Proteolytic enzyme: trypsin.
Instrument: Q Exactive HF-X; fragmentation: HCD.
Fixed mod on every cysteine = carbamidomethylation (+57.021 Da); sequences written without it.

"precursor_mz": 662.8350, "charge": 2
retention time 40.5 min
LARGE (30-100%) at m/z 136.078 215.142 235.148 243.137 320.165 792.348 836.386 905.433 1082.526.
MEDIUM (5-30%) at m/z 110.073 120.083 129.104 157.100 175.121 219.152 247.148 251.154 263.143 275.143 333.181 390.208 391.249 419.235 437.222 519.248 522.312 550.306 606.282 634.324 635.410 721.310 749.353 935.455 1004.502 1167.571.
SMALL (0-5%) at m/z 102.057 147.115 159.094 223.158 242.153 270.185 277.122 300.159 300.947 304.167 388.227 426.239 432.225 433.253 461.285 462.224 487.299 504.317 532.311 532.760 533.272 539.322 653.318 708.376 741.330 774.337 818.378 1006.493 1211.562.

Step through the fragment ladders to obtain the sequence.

Precursor neutral mass is 1323.655 Da (m/z 662.8350, charge state 2+).

Starting from water plus a proton (19.018), the y series reads from the C-terminus:
y1 175.121: +156.103 = R
y2 304.167: +129.046 = E
y3 432.225: +128.058 = Q
y4 533.272: +101.047 = T
y5 634.324: +101.052 = T
y6 749.353: +115.029 = D
y7 836.386: +87.033 = S
y8 935.455: +99.069 = V
y9 1082.526: +147.071 = F
y10 1211.562: +129.036 = E
Delta mass, final y ion to intact peptide (MH+): 113.10 = L/I

b ions read from the N-terminal end; the starting point is a proton (1.007):
b2 243.137: +242.130 = possibly E + L/I, or K + N (order not shown)
b3 390.208: +147.071 = F

Match = LEFVSDTTQER, mass (calc.) = 1323.631 Da. Note that the steps do not separate L from I.

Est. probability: 99%
Assignments: y1+ = 175.121, y2+ = 304.167, y3+ = 432.225, y4+ = 533.272, y5+ = 634.324, y6+ = 749.353, y7+ = 836.386, y8+ = 935.455, y9+ = 1082.526, y10+ = 1211.562, b2+ = 243.137, b3+ = 390.208, y7-H2O+ = 818.378, y9-H2O++ = 532.760, a2+ = 215.142, imm(E) = 102.057, imm(F) = 120.083
Probably co-isolated: GVYVLADSGEGEK [z=2] - y1+ = 147.115, b2+ = 157.100, b3+ = 320.165, y3+ = 333.181, b4+ = 419.235, y4+ = 462.224, y5+ = 519.248, y6+ = 606.282, y7+ = 721.310, y8+ = 792.348, y9+ = 905.433, y10+ = 1004.502, y11+ = 1167.571